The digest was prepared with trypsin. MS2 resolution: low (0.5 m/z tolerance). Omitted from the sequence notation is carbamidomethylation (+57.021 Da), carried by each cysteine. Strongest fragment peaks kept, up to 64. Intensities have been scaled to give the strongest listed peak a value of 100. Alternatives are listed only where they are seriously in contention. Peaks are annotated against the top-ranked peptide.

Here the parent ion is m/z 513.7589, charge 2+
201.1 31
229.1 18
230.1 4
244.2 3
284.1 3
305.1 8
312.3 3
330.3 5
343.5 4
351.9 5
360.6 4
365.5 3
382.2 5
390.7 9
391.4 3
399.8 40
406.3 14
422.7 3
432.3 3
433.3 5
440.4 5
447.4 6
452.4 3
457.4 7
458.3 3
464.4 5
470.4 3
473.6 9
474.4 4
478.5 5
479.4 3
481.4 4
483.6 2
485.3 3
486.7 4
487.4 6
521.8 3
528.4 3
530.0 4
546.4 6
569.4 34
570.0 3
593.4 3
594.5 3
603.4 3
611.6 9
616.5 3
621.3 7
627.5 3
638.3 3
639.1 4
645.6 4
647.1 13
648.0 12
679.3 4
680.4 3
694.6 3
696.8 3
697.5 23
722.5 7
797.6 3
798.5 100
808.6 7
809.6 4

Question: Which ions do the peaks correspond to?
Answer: {"y7": 798.5, "y7++": 399.8, "y5": 569.4, "a2": 201.1, "y6": 697.5, "b2": 229.1, "y4": 406.3, "y7-H2O++": 390.7, "b6": 722.5, "b5": 621.3, "b3": 330.3, "b4-H2O": 440.4, "b3-H2O": 312.3, "b5-H2O": 603.4}

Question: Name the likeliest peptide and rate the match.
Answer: DITQYTSAK
Confidence: 0.99

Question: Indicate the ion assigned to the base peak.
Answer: The ion y7 gives the peak at m/z 798.5; it corresponds to the last 7 residues (TQYTSAK), charge 1+.